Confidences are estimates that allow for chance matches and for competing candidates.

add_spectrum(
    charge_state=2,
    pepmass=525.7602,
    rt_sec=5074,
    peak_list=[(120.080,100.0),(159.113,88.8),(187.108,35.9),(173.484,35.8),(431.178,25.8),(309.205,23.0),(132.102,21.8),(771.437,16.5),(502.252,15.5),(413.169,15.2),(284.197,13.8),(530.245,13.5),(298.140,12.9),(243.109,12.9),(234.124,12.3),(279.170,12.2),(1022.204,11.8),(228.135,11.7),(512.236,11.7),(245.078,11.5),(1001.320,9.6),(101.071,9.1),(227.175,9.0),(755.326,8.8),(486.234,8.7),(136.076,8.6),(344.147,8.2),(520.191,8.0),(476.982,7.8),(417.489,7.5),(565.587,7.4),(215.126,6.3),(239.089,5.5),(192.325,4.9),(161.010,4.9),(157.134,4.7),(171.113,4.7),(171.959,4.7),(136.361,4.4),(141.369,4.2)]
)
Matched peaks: 132.102 y1 +L; 279.170 y2 +F; 187.108 b2 +SV; 431.178 b4 +ED; 530.245 b5 +V; 298.140 b3-18; 413.169 b4-18; 512.236 b5-18; 755.326 b7-17; 159.113 a2; 502.252 a5; 228.135 int VQ; 243.109 int QN; 245.078 int ED; 344.147 int VED; 101.071 immonium Q; 120.080 immonium F
Matches:
- SVEDVQNFL | confident, 99%
Mass error: +2.8 ppm
Intensity explained: 65%
Backbone bonds with an ion: 5 of 8
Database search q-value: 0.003
Taxon: Homo sapiens
Precursor neutral mass: 1049.506 Da
Residues whose order the peaks leave open: S1-V2, E3-D4, Q6-N7

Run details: Species of origin: Homo sapiens. Sample conditions: run type: fraction series; strain: SK-N-MC expressing HLA-A*02:01; material: cells; health: Ewing sarcoma; treatment: untreated; extract: HLA class I peptides (bb7.2 immunoprecipitation); fraction: 3. No protease digestion was performed before the peptides were measured. Instrument: Orbitrap Fusion.